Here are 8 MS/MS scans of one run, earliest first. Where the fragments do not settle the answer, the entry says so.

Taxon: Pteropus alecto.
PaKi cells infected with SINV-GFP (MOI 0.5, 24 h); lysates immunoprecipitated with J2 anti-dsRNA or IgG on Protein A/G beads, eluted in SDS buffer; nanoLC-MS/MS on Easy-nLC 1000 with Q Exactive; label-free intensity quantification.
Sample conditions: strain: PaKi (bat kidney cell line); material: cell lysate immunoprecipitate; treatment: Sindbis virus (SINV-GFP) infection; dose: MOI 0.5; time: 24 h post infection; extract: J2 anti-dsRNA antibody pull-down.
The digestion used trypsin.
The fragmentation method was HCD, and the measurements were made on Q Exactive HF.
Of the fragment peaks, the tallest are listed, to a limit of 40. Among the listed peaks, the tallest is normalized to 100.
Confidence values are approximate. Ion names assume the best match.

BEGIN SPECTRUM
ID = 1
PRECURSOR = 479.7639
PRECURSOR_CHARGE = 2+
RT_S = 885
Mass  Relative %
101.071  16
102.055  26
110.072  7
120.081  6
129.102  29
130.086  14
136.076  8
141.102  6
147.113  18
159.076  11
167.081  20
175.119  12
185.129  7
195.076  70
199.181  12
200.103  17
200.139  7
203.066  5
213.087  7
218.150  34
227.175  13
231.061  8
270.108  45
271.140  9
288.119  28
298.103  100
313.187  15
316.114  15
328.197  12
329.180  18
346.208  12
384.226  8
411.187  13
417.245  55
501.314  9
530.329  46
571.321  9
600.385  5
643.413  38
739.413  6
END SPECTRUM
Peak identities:
immonium Q 101.071
a(1)+ 102.055
y(1)-H2O+ 129.102
y(1)-NH3+ 130.086
y(1)+ 147.113
int LA 185.129
int IL-CO 199.181
int AQ 200.103
y(2)-H2O+ 200.139
y(2)+ 218.150
int IL 227.175
int AQA 271.140
a(2)+ 288.119
b(2)-H2O+ 298.103
int LAQ 313.187
b(2)+ 316.114
y(3)-H2O+ 328.197
y(3)-NH3+ 329.180
y(3)+ 346.208
int LAQA 384.226
b(3)-H2O+ 411.187
y(4)+ 417.245
y(5)+ 530.329
y(6)+ 643.413
Proposed peptides:
1. EE[Carbamidomethyl]ILAQAK - 35%
2. E[Carbamidomethyl]EILAQAK - 20%
3. [Carbamidomethyl]-EEILAQAK - 20%
4. something unlisted - 25%

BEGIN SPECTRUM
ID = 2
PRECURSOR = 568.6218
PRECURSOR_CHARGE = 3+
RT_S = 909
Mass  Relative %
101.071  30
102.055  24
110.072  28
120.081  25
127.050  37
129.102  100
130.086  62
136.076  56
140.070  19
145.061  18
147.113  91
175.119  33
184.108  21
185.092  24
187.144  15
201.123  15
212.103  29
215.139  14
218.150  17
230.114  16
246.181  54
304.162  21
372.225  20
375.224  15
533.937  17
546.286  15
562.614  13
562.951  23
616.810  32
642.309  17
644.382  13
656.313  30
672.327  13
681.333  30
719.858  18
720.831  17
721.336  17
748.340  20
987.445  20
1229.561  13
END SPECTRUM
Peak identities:
a(1)+ 101.071
immonium E 102.055
y(1)-H2O+ 129.102
y(1)-NH3+ 130.086
y(1)+ 147.113
int TL-CO 187.144
b(2)-H2O+ 212.103
int TL 215.139
b(2)+ 230.114
y(2)+ 246.181
y(3)+ 375.224
prec-H2O+++ 562.614
prec-H2O+++ isotope 562.951
y(11)++ 616.810
b(12)-H2O++ 656.313
y(12)-H2O++ 672.327
y(12)++ 681.333
b(13)-H2O++ 720.831
b(13)-H2O++ isotope 721.336
Proposed peptides:
1. QTLESERGELAN[Deamidated]EVK - 80%
2. something unlisted - 20%

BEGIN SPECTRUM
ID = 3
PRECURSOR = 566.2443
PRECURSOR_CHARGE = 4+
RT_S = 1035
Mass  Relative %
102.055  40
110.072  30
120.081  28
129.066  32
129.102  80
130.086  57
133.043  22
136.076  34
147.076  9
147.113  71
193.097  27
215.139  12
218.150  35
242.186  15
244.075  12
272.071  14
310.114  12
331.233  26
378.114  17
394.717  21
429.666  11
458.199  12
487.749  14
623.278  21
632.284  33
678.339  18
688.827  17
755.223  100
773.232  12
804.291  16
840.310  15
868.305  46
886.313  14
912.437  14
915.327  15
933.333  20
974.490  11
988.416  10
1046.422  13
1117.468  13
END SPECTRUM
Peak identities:
a(1)+ 102.055
immonium H 110.072
y(1)-H2O+ 129.102
y(1)-NH3+ 130.086
immonium C(cam) 133.043
y(1)+ 147.113
y(2)+ 218.150
b(2)-H2O+ 272.071
int HGD 310.114
y(3)+ 331.233
b(6)-H2O++ 378.114
y(7)++ 394.717
int ADDR 458.199
y(9)++ 487.749
y(11)-H2O++ 623.278
y(11)++ 632.284
y(12)++ 688.827
b(6)-H2O+ 755.223
b(6)+ 773.232
b(7)-H2O+ 868.305
b(7)+ 886.313
y(9)+ 974.490
Proposed peptides:
1. EC[Carbamidomethyl]C[Propionamide]HGDLLEC[Carbamidomethyl]ADDRADLAK - 35%
2. something unlisted - 65%

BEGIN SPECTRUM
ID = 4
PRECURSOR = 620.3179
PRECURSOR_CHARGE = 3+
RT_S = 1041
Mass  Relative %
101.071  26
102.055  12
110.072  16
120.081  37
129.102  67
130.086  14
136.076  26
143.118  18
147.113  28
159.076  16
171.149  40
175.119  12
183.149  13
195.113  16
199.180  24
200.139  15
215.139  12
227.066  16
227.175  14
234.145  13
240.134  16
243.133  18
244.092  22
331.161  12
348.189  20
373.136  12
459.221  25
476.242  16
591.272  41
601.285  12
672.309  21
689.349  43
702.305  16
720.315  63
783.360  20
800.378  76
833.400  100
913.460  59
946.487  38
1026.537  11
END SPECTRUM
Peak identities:
immonium Q 101.071
immonium E 102.055
y(1)-H2O+ 129.102
y(1)-NH3+ 130.086
y(1)+ 147.113
int II-CO 199.180
int LE-CO 215.139
int II 227.175
y(2)+ 234.145
int LE 243.133
int DQ 244.092
y(3)-NH3+ 331.161
y(3)+ 348.189
int EDQ 373.136
y(4)-NH3+ 459.221
y(4)+ 476.242
y(5)+ 591.272
y(6)-H2O+ 702.305
y(6)+ 720.315
b(6)+ 800.378
y(7)+ 833.400
b(7)+ 913.460
y(8)+ 946.487
b(8)+ 1026.537
Proposed peptides:
1. KLE[Carbamidomethyl]EDQIILEDQNSK - 25%
2. KLEE[Carbamidomethyl]DQIILEDQNSK - 25%
3. [Carbamidomethyl]-KLEEDQIILEDQNSK - 15%
4. KLEED[Carbamidomethyl]QIILEDQNSK - 10%
5. something unlisted - 25%

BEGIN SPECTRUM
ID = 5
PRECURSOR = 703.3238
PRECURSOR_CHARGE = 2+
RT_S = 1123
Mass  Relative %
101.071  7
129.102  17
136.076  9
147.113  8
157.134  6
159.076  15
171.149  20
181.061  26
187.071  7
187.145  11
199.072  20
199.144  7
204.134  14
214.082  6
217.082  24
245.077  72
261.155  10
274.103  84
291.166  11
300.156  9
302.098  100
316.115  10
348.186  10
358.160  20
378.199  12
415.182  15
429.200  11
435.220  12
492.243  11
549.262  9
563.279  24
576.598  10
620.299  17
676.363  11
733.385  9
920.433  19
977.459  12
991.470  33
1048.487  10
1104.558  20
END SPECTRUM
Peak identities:
y(1)-H2O+ 129.102
y(1)+ 147.113
y(2)+ 204.134
a(2)+ 217.082
b(2)+ 245.077
y(3)+ 291.166
int LAD 300.156
int ADE 316.115
y(4)+ 348.186
b(3)+ 358.160
b(4)+ 429.200
y(5)+ 435.220
y(6)+ 549.262
y(7)+ 620.299
y(8)+ 733.385
y(10)+ 977.459
y(11)+ 1048.487
Proposed peptides:
1. DELADEIANSGSGK - 75%
2. something unlisted - 25%

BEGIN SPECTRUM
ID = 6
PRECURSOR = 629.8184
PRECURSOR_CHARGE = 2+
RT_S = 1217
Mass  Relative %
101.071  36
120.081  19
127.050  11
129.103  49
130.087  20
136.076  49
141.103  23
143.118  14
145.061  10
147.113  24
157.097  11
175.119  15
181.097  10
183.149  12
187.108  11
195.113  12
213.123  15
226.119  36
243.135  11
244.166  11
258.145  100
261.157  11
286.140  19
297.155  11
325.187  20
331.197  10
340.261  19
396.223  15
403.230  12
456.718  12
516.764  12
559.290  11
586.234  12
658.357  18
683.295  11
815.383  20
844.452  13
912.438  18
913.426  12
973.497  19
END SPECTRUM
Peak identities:
immonium Q 101.071
y(1)-H2O+ 129.103
y(1)-NH3+ 130.087
a(1)+ 145.061
y(1)+ 147.113
a(2)+ 258.145
y(2)+ 261.157
b(2)+ 286.140
y(4)+ 403.230
y(8)+ 844.452
y(9)+ 973.497
Proposed peptides:
1. [Carbamidomethyl]-DLEAQIEAANK - 45%
2. D[Carbamidomethyl]LEAQIEAANK - 25%
3. something unlisted - 30%

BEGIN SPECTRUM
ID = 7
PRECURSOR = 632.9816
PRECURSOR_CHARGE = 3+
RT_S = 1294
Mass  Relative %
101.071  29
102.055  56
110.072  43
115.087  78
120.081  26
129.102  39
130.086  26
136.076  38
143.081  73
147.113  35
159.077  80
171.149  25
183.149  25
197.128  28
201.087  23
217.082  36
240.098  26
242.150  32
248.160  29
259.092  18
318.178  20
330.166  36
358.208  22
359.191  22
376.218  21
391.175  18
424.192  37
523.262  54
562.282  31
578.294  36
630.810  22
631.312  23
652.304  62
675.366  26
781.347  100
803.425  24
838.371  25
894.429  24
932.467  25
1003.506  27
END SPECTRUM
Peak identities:
immonium Q 101.071
immonium E 102.055
immonium H 110.072
y(1)-H2O+ 129.102
y(1)-NH3+ 130.086
y(1)+ 147.113
int AE 201.087
int QL 242.150
y(2)+ 248.160
int EE 259.092
y(3)-H2O+ 358.208
y(3)-NH3+ 359.191
y(3)+ 376.218
b(7)++ 391.175
b(4)+ 424.192
b(5)+ 523.262
y(4)+ 562.282
b(6)+ 652.304
y(5)+ 675.366
b(7)+ 781.347
y(6)+ 803.425
b(8)+ 894.429
y(7)+ 932.467
y(8)+ 1003.506
Proposed peptides:
1. HSQAVEELAEQLE[Carbamidomethyl]QTK - 75%
2. something unlisted - 25%

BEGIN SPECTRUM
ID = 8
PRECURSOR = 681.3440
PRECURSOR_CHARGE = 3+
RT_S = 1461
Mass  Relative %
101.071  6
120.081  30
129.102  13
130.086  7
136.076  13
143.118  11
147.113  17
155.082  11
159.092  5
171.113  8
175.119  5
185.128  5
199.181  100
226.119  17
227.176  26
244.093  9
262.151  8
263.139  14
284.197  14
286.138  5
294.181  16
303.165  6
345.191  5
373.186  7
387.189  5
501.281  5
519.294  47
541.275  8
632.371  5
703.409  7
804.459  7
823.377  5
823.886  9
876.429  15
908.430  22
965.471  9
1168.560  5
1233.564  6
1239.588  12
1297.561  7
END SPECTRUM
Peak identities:
immonium Q 101.071
immonium F 120.081
y(1)-H2O+ 129.102
y(1)-NH3+ 130.086
int IG-CO 143.118
y(1)+ 147.113
int PG 155.082
int IG 171.113
int AL 185.128
a(2)+ 199.181
int PGA 226.119
b(2)+ 227.176
int DQ 244.093
b(3)+ 284.197
int GLD 286.138
y(2)+ 294.181
int PGAF 373.186
y(5)+ 519.294
y(6)+ 632.371
y(7)+ 703.409
y(8)+ 804.459
y(16)++ 823.377
y(18)-CH4SO++ 876.429
y(18)++ 908.430
y(12)-CH4SO+ 1168.560
y(13)-CH4SO+ 1239.588
Proposed peptides:
1. IIGLDQVAGM[Oxidation]SDTALPGAFK, carrying a sodium ion in place of a proton (+21.982 Da) at an undetermined site - 40%
2. something unlisted - 60%